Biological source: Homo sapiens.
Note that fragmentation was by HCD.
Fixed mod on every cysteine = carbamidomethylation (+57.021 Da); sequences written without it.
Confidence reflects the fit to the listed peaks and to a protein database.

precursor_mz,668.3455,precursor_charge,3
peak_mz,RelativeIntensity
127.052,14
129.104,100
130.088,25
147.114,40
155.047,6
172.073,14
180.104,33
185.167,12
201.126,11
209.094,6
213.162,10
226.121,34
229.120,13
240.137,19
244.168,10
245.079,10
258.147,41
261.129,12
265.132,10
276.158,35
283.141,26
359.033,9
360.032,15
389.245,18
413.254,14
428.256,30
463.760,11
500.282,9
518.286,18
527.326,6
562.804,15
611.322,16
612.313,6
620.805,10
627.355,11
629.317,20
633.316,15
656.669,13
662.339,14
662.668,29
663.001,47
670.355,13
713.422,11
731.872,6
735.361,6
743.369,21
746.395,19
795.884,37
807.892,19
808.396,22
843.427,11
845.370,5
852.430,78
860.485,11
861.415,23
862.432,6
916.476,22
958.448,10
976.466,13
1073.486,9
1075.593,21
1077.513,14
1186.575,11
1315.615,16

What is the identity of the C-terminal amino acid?
K = lysine.

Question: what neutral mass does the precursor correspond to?
That works out to 2002.015 Da: (m/z − 1.00728) × 3.

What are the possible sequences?
[+43.0058]-KKIERLDTDDLDEIEK
Match probability: 0.90

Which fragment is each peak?
y1-18 (129.104); y1-17 (130.088); y1 (147.114); int LD-28 (201.126); int LD (229.120); int DE (245.079); y2-18 (258.147); y2 (276.158); y3 (389.245); y4-18 (500.282); y4 (518.286); b9-18^2+ (562.804); y15^3+ (611.322); b10-17^2+ (620.805); b10^2+ (629.317); y5 (633.316); parent-18^3+ (662.339); parent-17^3+ (662.668); parent-17^3+ 13C (663.001); b12^2+ (743.369); y6 (746.395); y13^2+ (795.884); b13^2+ (807.892); b13^2+ 13C (808.396); y14-18^2+ (843.427); y14^2+ (852.430); y7 (861.415); y15^2+ (916.476); y8-18 (958.448); y8 (976.466); y9 (1077.513)